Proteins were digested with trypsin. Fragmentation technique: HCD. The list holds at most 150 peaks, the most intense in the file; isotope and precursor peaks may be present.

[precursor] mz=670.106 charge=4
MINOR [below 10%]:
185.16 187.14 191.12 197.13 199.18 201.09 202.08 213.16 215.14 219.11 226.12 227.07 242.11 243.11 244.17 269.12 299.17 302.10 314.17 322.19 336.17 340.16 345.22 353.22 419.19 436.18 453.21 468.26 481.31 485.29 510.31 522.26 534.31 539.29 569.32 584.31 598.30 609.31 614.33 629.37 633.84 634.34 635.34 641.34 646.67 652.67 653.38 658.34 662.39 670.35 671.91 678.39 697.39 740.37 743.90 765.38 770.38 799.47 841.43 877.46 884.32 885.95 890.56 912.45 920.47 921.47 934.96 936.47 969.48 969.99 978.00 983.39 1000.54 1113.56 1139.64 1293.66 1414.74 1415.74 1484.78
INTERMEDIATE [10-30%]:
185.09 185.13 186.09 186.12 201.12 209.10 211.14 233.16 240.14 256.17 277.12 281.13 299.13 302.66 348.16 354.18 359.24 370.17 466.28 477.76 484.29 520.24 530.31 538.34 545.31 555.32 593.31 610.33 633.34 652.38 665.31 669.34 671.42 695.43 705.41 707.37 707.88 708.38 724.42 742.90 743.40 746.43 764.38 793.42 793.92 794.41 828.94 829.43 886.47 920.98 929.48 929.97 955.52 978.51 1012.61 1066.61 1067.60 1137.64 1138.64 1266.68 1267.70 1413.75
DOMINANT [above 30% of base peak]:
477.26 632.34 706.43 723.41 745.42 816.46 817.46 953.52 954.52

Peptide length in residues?
It contains 27 residues.

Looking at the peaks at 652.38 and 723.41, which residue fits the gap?
The gap equals 71.03 and corresponds to alanine (A), which has a residue mass of 71.04.

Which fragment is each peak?
| m/z | ion |
|---|---|
| 359.24 | y3 |
| 545.31 | y5 |
| 632.34 | y6 |
| 745.42 | y7 |
| 816.46 | y8 |
| 953.52 | y9 |
| 477.26 | y9^2 |
| 1066.61 | y10 |
| 1137.64 | y11 |
| 569.32 | y11^2 |
| 1266.68 | y12 |
| 1413.75 | y13 |
| 707.37 | y13^2 |
| 1484.78 | y14 |
| 742.90 | y14^2 |
| 793.42 | y15^2 |
| 828.94 | y16^2 |
| 885.95 | y17^2 |
| 929.48 | y18^2 |
| 978.00 | y19^2 |
| 186.09 | b2 |
| 243.11 | b3 |
| 484.29 | b5 |
| 652.38 | b7 |
| 723.41 | b8 |
| 614.33 | y6-18 |
| 468.26 | y9-18^2 |
| 877.46 | y17-17^2 |
| 920.47 | y18-18^2 |
| 969.48 | y19-17^2 |
| 354.18 | b4-17 |
| 466.28 | b5-18 |
| 635.34 | b7-17 |
| 705.41 | b8-18 |
| 695.43 | a8 |
| 185.09 | internal-PS |
| 185.13 | internal-AL |
| 186.12 | internal-GK |
| 191.12 | internal-AF-28 |
| 201.09 | internal-EA |
| 201.12 | internal-LS |
| 202.08 | internal-SN |
| 209.10 | internal-HA |
| 211.14 | internal-LP |
| 219.11 | internal-AF |
| 240.14 | internal-PAA |
| 277.12 | internal-FE |
| 281.13 | internal-PSN-18 |
| 299.13 | internal-PSN |
| 314.17 | internal-EAL |
| 322.19 | internal-ALH |
| 348.16 | internal-AFE |
| 353.22 | internal-LPAA |
| 419.19 | internal-AFEA |
| 477.76 | y9^2 13C |
| 485.29 | b5 13C |
| 633.34 | y6 13C |
| 634.34 | y6 13C2 |
| 653.38 | b7 13C |
| 707.88 | y13^2 13C |
| 708.38 | y13^2 13C2 |
| 724.42 | b8 13C |
| 743.40 | y14^2 13C |
| 743.90 | y14^2 13C2 |
| 746.43 | y7 13C |
| 793.92 | y15^2 13C |
| 817.46 | y8 13C |
| 954.52 | y9 13C |
| 955.52 | y9 13C2 |
| 969.99 | y19-17^2 13C |
| 1138.64 | y11 13C |
| 1139.64 | y11 13C2 |

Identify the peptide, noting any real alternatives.
ANGKLPAAPSNATAFEALHALSGELAR
Match confidence: 0.99